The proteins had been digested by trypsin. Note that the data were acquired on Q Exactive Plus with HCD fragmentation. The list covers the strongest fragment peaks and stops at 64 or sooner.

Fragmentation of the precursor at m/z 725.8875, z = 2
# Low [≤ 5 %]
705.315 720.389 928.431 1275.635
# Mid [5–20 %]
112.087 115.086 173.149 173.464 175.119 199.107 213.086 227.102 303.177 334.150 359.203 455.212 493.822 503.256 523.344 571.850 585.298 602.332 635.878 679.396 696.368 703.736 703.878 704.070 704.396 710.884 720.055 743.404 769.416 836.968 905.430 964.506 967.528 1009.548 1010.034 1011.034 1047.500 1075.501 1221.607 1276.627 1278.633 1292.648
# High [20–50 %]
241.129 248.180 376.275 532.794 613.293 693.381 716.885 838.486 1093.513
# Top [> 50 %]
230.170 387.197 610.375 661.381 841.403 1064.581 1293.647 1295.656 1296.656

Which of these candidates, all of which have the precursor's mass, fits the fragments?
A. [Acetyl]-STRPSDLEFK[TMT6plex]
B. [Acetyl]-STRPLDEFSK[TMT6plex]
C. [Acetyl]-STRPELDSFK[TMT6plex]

Option C: [Acetyl]-STRPELDSFK[TMT6plex]. Matching the b and y ions to the spectrum gives 9 for A, 9 for B and 12 for C.

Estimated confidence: confident
Ions assigned:
376.28	y1
523.34	y2
610.38	y3
838.49	y5
967.53	y6
1064.58	y7
532.79	y7²⁺
387.20	b3
613.29	b5
841.40	b7
928.43	b8
1075.50	b9
602.33	y8-NH3²⁺
213.09	b2-H2O
359.20	a3
585.30	a5
716.89	p-H2O²⁺
199.11	PE-CO internal
227.10	PE internal
455.21	PELD internal
112.09	imm(R-NH3)
230.17	whole tag